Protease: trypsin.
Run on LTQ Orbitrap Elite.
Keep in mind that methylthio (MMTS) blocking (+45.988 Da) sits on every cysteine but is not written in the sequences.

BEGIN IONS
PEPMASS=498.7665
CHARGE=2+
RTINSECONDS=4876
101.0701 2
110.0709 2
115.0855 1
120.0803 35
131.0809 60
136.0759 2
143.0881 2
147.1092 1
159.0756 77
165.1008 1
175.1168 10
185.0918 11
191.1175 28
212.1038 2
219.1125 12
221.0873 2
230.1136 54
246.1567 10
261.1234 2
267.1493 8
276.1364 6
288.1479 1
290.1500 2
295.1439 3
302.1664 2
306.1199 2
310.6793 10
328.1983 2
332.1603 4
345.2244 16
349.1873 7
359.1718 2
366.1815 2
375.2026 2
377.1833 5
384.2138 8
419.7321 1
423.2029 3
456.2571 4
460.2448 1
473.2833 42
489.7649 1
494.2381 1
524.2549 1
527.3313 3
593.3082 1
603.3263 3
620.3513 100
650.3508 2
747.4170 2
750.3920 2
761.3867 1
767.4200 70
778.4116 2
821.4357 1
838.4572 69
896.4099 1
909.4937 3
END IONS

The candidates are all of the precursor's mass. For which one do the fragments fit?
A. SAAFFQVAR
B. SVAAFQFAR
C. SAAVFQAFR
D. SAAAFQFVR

A, i.e. SAAFFQVAR.

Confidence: confident, 99%
Peak labels: 175.1168 [y1 +R] | 246.1567 [y2 +A] | 345.2244 [y3 +V] | 473.2833 [y4 +Q] | 620.3513 [y5 +F] | 310.6793 [y5²⁺] | 767.4200 [y6 +F] | 384.2138 [y6²⁺] | 838.4572 [y7 +A] | 419.7321 [y7²⁺] | 909.4937 [y8 +A] | 159.0756 [b2 +SA] | 230.1136 [b3 +A] | 377.1833 [b4 +F] | 524.2549 [b5 +F] | 328.1983 [y3-NH3] | 456.2571 [y4-NH3] | 603.3263 [y5-NH3] | 302.1664 [y5-NH3²⁺] | 750.3920 [y6-NH3] | 821.4357 [y7-NH3] | 212.1038 [b3-H2O] | 359.1718 [b4-H2O] | 131.0809 [a2] | 349.1873 [a4] | 489.7649 [precursor-H2O²⁺] | 191.1175 [AF-CO internal] | 219.1125 [AF internal] | 267.1493 [FF-CO internal] | 276.1364 [FQ internal] | 290.1500 [AAF internal] | 295.1439 [FF internal] | 366.1815 [AFF internal] | 375.2026 [FQV internal] | 423.2029 [FFQ internal] | 494.2381 [AFFQ internal] | 101.0701 [Q immonium] | 120.0803 [F immonium]